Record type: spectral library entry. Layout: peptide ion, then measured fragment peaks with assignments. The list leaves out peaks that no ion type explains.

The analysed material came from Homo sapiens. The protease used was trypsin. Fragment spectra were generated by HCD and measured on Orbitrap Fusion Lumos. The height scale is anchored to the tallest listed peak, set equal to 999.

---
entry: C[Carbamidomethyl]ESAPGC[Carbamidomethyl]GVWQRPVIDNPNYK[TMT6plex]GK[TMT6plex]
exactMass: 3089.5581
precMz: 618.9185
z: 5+
mz_values: [133.043, 136.076, 159.092, 212.103, 230.170, 262.086, 290.080, 315.112, 359.103, 372.135, 376.276, 377.113, 388.910, 395.782, 430.140, 433.297, 448.150, 471.250, 477.314, 525.821, 534.335, 574.346, 582.861, 639.883, 663.058, 688.884, 697.398, 725.082, 758.104, 777.111, 801.263, 819.277, 830.458, 849.461, 851.997]
intensity_values: [208, 74, 153, 105, 295, 167, 225, 82, 243, 73, 121, 233, 233, 323, 282, 269, 255, 53, 679, 99, 469, 129, 999, 244, 105, 77, 118, 732, 91, 237, 64, 123, 68, 99, 137]
label: ["a1", "imm(Y)", "imm(W)", "internal NP", "intact tag", "a2", "b2", "internal PGC[Carbamidomethyl]", "b3-H2O", "internal PGC[Carbamidomethyl]G", "y1", "b3", "y6 3+", "y3 2+", "b4-H2O", "y2", "b4", "internal WQR", "y4 2+", "y5-NH3 2+", "y5 2+", "y6-NH3 2+", "y6 2+", "y7 2+", "y13 3+", "y8-NH3 2+", "y8 2+", "y14 3+", "y15 3+", "y16 3+", "b8-H2O", "b8", "y17 3+", "y18 3+", "y11 2+"]
Probability correct: 0.99

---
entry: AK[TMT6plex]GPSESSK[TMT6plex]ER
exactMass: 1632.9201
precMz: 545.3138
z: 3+
mz_values: [157.109, 158.093, 175.119, 230.170, 374.729, 409.738, 418.246, 429.303, 486.324, 539.315, 574.810, 594.814, 603.321, 644.398, 652.409, 661.377, 665.896, 670.408, 721.404, 730.425, 731.418, 748.447, 771.455, 799.451, 818.457, 835.486, 886.488, 947.497, 1034.536, 1051.549, 1148.616, 1188.597, 1205.630]
intensity_values: [39, 38, 682, 393, 45, 33, 657, 248, 210, 601, 63, 34, 256, 44, 210, 59, 145, 61, 85, 999, 198, 33, 67, 278, 137, 72, 33, 46, 68, 47, 44, 38, 119]
label: ["y1-H2O", "y1-NH3", "y1", "intact tag", "y4 2+", "y5-NH3 2+", "y5 2+", "b2", "b3", "precursor-H2O 3+", "y8 2+", "y9-NH3 2+", "y9 2+", "y3-NH3", "b5-H2O", "internal ESSK[TMT6plex]", "b9 2+", "b5", "b10-H2O 2+", "b10 2+", "y4-NH3", "y4", "a6", "b6", "y5-NH3", "y5", "b7", "y6-NH3", "y7-NH3", "y7", "y8", "y9-NH3", "y9"]
Probability correct: 0.99

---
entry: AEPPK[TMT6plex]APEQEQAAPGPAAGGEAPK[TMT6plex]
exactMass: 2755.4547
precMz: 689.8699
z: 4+
mz_values: [173.091, 201.087, 226.118, 230.170, 237.168, 240.134, 244.092, 252.133, 258.109, 272.685, 315.130, 323.171, 355.162, 376.276, 394.209, 473.329, 526.359, 544.364, 552.373, 617.834, 618.337, 623.411, 626.359, 653.356, 653.854, 673.409, 730.427, 752.446, 753.401, 780.411, 787.452, 788.914, 789.418, 823.483, 858.486, 865.951, 866.453, 1306.701]
intensity_values: [42, 59, 39, 298, 228, 32, 60, 56, 39, 29, 37, 171, 45, 308, 71, 999, 31, 193, 46, 109, 127, 81, 41, 112, 118, 45, 94, 54, 86, 45, 168, 159, 230, 61, 52, 72, 136, 42]
label: ["a2", "b2", "internal APG", "intact tag", "y2 2+", "internal AAP", "internal GGE", "internal PGP", "internal GEA", "y3 2+", "internal AGGE", "internal APGP", "internal PEQ", "y1", "internal PGPAA", "y2", "y3-H2O", "y3", "internal PPK[TMT6plex]", "y12-NH3 2+", "y12-NH3 2+ isotope", "internal PPK[TMT6plex]A", "y12 2+", "y13-NH3 2+", "b10 2+", "y4", "y5", "b5", "b12 2+", "b13-NH3 2+", "y6", "b13 2+", "b13 2+ isotope", "b6", "y7", "b15 2+", "b15 2+ isotope", "b10"]
Probability correct: 0.99

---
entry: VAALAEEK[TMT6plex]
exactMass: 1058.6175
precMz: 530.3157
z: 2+
mz_values: [115.086, 143.082, 143.118, 157.134, 171.113, 173.092, 185.128, 201.087, 230.170, 242.150, 256.166, 314.169, 327.203, 327.240, 330.132, 355.234, 376.276, 385.209, 426.271, 487.308, 505.318, 521.314, 616.351, 634.361, 687.386, 705.397, 818.481, 889.516, 960.553]
intensity_values: [12, 15, 189, 165, 424, 23, 115, 35, 246, 475, 120, 20, 65, 64, 14, 46, 412, 11, 15, 51, 456, 16, 92, 686, 56, 999, 220, 126, 37]
label: ["internal AA-CO", "internal AA", "a2", "internal AL-CO", "b2", "internal AE-CO", "internal AL", "internal AE", "intact tag", "b3", "internal AAL", "internal LAE", "internal AALA", "a4", "internal AEE", "b4", "y1", "internal ALAE", "b5", "y2-H2O", "y2", "precursor-H2O 2+", "y3-H2O", "y3", "y4-H2O", "y4", "y5", "y6", "y7"]
Probability correct: 0.99

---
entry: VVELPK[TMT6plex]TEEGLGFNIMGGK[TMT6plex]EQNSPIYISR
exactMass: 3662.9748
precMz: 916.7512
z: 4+
mz_values: [120.080, 136.075, 175.119, 230.170, 262.150, 489.812, 498.816, 538.296, 563.337, 563.838, 627.858, 748.434, 810.939, 839.461, 895.573, 904.978, 905.482, 912.498, 912.749, 961.511, 1018.547, 1019.042, 1092.080, 1112.073, 1120.590, 1177.131, 1177.632, 1205.645, 1206.141, 1270.160, 1385.219]
intensity_values: [321, 213, 341, 537, 145, 174, 170, 172, 134, 138, 133, 237, 170, 519, 219, 550, 752, 249, 445, 436, 463, 715, 304, 202, 916, 188, 400, 450, 999, 270, 144]
label: ["imm(F)", "imm(Y)", "y1", "intact tag", "y2", "b7-H2O 2+", "b7 2+", "y4", "b8 2+", "b8 2+ isotope", "b9 2+", "y6", "y12 2+", "y13 2+", "b6", "y14 2+", "y14 2+ isotope", "precursor-NH3 4+", "precursor-NH3 4+ isotope", "y15 2+", "y16 2+", "y16 2+ isotope", "y17 2+", "y18-NH3 2+", "y18 2+", "y19 2+", "y19 2+ isotope", "y20 2+", "y20 2+ isotope", "y21 2+", "y23 2+"]
Probability correct: 0.99